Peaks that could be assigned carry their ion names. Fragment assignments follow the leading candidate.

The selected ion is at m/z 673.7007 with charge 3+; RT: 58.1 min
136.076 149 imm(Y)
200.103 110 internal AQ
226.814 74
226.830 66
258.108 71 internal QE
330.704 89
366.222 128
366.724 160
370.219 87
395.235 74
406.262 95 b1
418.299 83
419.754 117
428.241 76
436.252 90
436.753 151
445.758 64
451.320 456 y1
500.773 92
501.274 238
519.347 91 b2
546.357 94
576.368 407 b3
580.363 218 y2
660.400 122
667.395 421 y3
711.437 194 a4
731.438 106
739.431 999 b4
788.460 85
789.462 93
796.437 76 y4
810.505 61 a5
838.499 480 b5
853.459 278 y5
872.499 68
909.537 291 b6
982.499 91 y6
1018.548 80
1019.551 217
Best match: [TMTpro]-TLGYVAQEGESEK[TMTpro] (secure, 99%)
PTMs: a TMTpro tag on the N-terminus and a TMTpro tag on K13
Precursor error: -0.7 ppm
Intensity explained: 65%
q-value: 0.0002
Observed mass: 2018.080 Da

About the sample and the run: The peptides come from proteins digested with trypsin. The measurements were made on Orbitrap Fusion Lumos.